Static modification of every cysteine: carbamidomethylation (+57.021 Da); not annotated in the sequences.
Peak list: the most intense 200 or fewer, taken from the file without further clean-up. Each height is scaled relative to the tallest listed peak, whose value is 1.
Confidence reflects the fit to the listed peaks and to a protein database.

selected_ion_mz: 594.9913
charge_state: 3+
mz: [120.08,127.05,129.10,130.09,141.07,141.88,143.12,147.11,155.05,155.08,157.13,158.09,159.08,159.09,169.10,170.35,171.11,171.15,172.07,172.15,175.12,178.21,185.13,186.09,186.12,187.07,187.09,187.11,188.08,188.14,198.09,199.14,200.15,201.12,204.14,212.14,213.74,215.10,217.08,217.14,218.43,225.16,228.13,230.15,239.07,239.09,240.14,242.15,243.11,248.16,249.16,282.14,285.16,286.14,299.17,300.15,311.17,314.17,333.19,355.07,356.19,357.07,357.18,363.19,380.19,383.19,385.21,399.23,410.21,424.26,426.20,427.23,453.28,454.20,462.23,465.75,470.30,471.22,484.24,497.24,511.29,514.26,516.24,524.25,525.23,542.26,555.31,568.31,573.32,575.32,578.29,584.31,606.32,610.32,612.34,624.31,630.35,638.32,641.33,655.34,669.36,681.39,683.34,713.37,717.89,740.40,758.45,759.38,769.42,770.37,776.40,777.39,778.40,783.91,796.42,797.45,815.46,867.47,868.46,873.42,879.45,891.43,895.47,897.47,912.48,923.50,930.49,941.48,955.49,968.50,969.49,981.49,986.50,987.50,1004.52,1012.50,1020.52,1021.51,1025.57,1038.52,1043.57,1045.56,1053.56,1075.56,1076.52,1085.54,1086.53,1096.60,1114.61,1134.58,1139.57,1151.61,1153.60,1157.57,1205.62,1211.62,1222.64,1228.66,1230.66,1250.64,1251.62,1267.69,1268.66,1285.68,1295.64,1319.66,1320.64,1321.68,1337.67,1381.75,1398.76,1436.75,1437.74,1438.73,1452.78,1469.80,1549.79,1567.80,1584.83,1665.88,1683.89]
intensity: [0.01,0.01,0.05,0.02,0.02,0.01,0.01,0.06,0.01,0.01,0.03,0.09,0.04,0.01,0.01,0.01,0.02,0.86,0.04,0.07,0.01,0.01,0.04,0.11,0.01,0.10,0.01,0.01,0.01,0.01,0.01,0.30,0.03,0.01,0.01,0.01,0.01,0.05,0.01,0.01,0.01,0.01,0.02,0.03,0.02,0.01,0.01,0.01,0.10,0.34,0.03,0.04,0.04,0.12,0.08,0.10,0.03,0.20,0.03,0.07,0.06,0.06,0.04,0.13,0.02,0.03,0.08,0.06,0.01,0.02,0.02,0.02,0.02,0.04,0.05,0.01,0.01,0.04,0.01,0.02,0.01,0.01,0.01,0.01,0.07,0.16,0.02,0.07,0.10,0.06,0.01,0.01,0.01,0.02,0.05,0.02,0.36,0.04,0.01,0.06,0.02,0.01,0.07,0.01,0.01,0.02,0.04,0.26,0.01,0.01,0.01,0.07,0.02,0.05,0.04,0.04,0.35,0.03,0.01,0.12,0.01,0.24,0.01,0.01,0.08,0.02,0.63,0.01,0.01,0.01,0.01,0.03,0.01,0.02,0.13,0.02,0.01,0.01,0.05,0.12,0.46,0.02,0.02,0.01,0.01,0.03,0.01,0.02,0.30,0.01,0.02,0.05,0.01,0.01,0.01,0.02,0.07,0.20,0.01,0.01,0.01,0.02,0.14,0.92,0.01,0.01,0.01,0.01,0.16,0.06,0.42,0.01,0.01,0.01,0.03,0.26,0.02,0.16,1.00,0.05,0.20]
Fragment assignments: 1584.83 [y16] | 1285.68 [y13] | 171.15 [a2] | 930.49 [y9] | 1043.57 [y10] | 1398.76 [y14] | 630.35 [y6] | 815.46 [y8] | 248.16 [y2] | 199.14 [b2] | 1114.61 [y11] | 1469.80 [y15] | 314.17 [b3] | 1228.66 [y12] | 1683.89 [y17] | 1567.80 [y16-NH3] | 1268.66 [y13-NH3] | 363.19 [y3] | 286.14 [internal VDA] | 186.09 [internal NA] | 187.07 [internal DA] | 573.32 [y5] | 300.15 [internal DAL] | 243.11 [internal GNA] | 158.09 [internal NA-CO] | 299.17 [internal NAI] | 385.21 [b4] | 912.48 [y9-H2O] | 568.31 [b12-H2O++] | 172.15 [a2 iso1] | 356.19 [internal ALGN] | 399.23 [internal VDAL] | 1381.75 [y14-NH3] | 147.11 [y1] | 129.10 [y1-H2O] | 783.91 [y16-H2O++] | 215.10 [internal VD] | 612.34 [y6-H2O] | 1025.57 [y10-H2O] | 1665.88 [y17-H2O] | 285.16 [internal LGN] | 357.18 [internal DALG] | 159.08 [internal DA-CO] | 797.45 [y8-H2O] | 172.07 [internal GN] | 185.13 [internal AL] | 1452.78 [y15-NH3] | 383.19 [internal GPID] | 230.15 [y2-H2O] | 157.13 [internal AL-CO] | 249.16 [y2 iso1] | 200.15 [b2 iso1] | 1096.60 [y11-H2O] | 130.09 [y1-NH3] | 740.40 [b8] | 171.11 [internal LG] | 1211.62 [y12-NH3] | 555.31 [b6] | 669.36 [b7] | 606.32 [y12-NH3++] | 465.75 [y9++] | 187.11 [internal VD-CO] | 968.50 [b10] | 186.12 [internal GK] | 188.08 [internal DA iso1] | 242.15 [internal ALG] | 155.08 [internal GP] | 187.09 [internal NA iso1] | 217.08 [internal DT] | 143.12 [internal LG-CO]
Rank 1: VVDALGNAIDGKGPIDTK 99%
Mods: none
Formula: C77H131N21O27
Theoretical neutral mass: 1781.9523 Da
Precursor mass error: -0.1 ppm
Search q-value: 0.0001
Measured neutral mass: 1781.952 Da
Residues whose order the peaks leave open: G11-K12, P14-I15

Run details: Species in the dataset: Spodoptera frugiperda and Trichoplusia ni. The sample: strain: High Five; material: cells; extract: tryptic peptides, high pH reversed-phase prefractionated; method: MaxQuant Andromeda peak list, HCD FTMS. For digestion, trypsin was used. Charge deconvolution was applied to those fragments whose charge was readable.